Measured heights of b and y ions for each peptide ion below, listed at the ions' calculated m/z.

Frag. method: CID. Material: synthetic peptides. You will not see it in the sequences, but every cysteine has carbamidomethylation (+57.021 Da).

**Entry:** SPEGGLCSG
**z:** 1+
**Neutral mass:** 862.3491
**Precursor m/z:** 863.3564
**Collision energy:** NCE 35
314.135: 4 [b3]; 323.102: 15 [y3]; 371.156: 3 [b4]; 428.178: 13 [b5]; 436.186: 6 [y4];
493.208: 5 [y5]; 541.262: 100 [b6]; 550.229: 40 [y6]; 679.272: 44 [y7]; 701.292: 83 [b7];
776.324: 23 [y8]; 788.324: 50 [b8]
END

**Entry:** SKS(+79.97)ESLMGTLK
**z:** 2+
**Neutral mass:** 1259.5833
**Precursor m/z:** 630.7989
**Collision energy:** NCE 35
216.134: 82 [b2]; 260.197: 21 [y2]; 275.157: 3 [y5++]; 300.107: 1 [b5++]; 331.699: 3 [y6++];
356.649: 4 [b6++]; 361.245: 19 [y3]; 375.215: 100 [y7++]; 383.133: 30 [b3]; 418.266: 62 [y4];
422.170: 2 [b7++]; 439.736: 7 [y8++]; 450.680: 8 [b8++]; 501.204: 26 [b9++]; 512.175: 9 [b4];
523.235: 23 [y9++]; 549.307: 63 [y5]; 557.746: 27 [b10++]; 587.283: 38 [y10++]; 599.207: 27 [b5];
662.391: 35 [y6]; 712.291: 11 [b6]; 749.423: 68 [y7]; 843.332: 16 [b7]; 878.465: 88 [y8];
900.353: 5 [b8]; 1001.401: 17 [b9]; 1045.464: 97 [y9]; 1114.485: 22 [b10]
END

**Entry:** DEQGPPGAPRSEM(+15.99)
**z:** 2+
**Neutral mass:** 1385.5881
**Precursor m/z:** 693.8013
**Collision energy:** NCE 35
245.077: 3 [b2]; 373.135: 6 [b3]; 382.128: 1 [y3]; 430.157: 15 [b4]; 430.700: 5 [y8++];
479.227: 75 [y9++]; 507.737: 9 [y10++]; 527.210: 3 [b5]; 538.229: 2 [y4]; 571.767: 37 [y11++];
611.278: 4 [b12++]; 624.262: 2 [b6]; 635.282: 100 [y5]; 636.288: 20 [y12++]; 681.284: 4 [b7];
706.319: 10 [y6]; 752.321: 45 [b8]; 763.340: 10 [y7]; 849.374: 1 [b9]; 860.393: 20 [y8];
957.446: 39 [y9]; 1005.475: 4 [b10]; 1014.467: 44 [y10]; 1092.507: 3 [b11]; 1221.549: 10 [b12]
END

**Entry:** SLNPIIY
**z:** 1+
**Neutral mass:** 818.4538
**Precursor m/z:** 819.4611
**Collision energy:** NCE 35
295.165: 2 [y2]; 315.166: 1 [b3]; 412.219: 2 [b4]; 505.302: 26 [y4]; 525.303: 16 [b5];
619.345: 6 [y5]; 638.387: 100 [b6]
END

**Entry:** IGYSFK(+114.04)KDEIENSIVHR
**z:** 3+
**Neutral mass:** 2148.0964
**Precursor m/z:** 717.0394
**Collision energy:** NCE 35
262.669: 4 [y4++]; 312.178: 27 [y2]; 334.176: 12 [b3]; 363.206: 14 [y6++]; 405.711: 4 [b6++];
411.246: 71 [y3]; 421.208: 6 [b4]; 427.728: 16 [y7++]; 469.758: 12 [b7++]; 484.270: 20 [y8++];
524.330: 45 [y4]; 527.272: 16 [b8++]; 548.791: 24 [y9++]; 568.277: 31 [b5]; 591.793: 35 [b9++];
606.304: 37 [y10++]; 611.362: 61 [y5]; 648.335: 59 [b10++]; 670.352: 41 [y11++]; 725.405: 76 [y6];
769.878: 24 [b12++]; 791.421: 53 [y12++]; 810.414: 26 [b6]; 813.394: 33 [b13++]; 854.448: 100 [y7];
864.955: 80 [y13++]; 869.936: 29 [b14++]; 908.471: 47 [y14++]; 919.470: 24 [b15++]; 938.509: 24 [b7];
967.532: 22 [y8]; 988.000: 71 [b16++]; 990.003: 43 [y15++]; 1018.513: 63 [y16++]; 1053.536: 16 [b8];
1096.575: 6 [y9]; 1182.579: 18 [b9]; 1211.601: 6 [y10]; 1295.663: 12 [b10]; 1424.706: 6 [b11]
END

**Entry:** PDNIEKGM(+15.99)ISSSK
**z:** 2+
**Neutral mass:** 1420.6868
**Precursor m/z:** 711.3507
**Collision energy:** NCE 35
321.177: 6 [y3]; 327.130: 18 [b3]; 408.209: 18 [y4]; 440.214: 18 [b4]; 521.293: 18 [y5];
569.257: 18 [b5]; 605.311: 100 [y11++]; 662.824: 29 [y12++]; 668.328: 12 [y6]; 697.352: 12 [b6];
725.350: 35 [y7]; 853.445: 47 [y8]; 901.408: 6 [b8]; 982.487: 53 [y9]; 1014.492: 12 [b9];
1095.571: 12 [y10]; 1275.589: 12 [b12]
END

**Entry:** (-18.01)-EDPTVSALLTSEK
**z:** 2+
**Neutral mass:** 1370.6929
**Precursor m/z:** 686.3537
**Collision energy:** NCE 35
276.155: 2 [y2]; 363.187: 17 [y3]; 425.167: 7 [b4]; 464.235: 22 [y4]; 524.235: 25 [b5];
524.798: 7 [y10++]; 573.324: 26 [y11++]; 577.319: 17 [y5]; 611.267: 9 [b6]; 630.838: 3 [y12++];
690.403: 2 [y6]; 761.440: 15 [y7]; 795.388: 19 [b8]; 848.472: 100 [y8]; 908.472: 15 [b9];
947.541: 5 [y9]; 1009.520: 16 [b10]; 1225.595: 1 [b12]
END

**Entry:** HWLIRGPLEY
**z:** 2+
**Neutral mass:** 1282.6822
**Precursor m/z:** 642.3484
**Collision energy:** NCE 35
311.124: 3 [y2]; 324.146: 52 [b2]; 437.230: 8 [b3]; 487.290: 18 [b8++]; 521.261: 2 [y4];
550.314: 9 [b4]; 551.811: 71 [b9++]; 573.819: 8 [y9++]; 578.282: 12 [y5]; 706.415: 9 [b5];
734.383: 14 [y6]; 763.436: 4 [b6]; 847.467: 32 [y7]; 960.551: 100 [y8]; 973.573: 8 [b8];
1102.616: 5 [b9]; 1146.631: 41 [y9]
END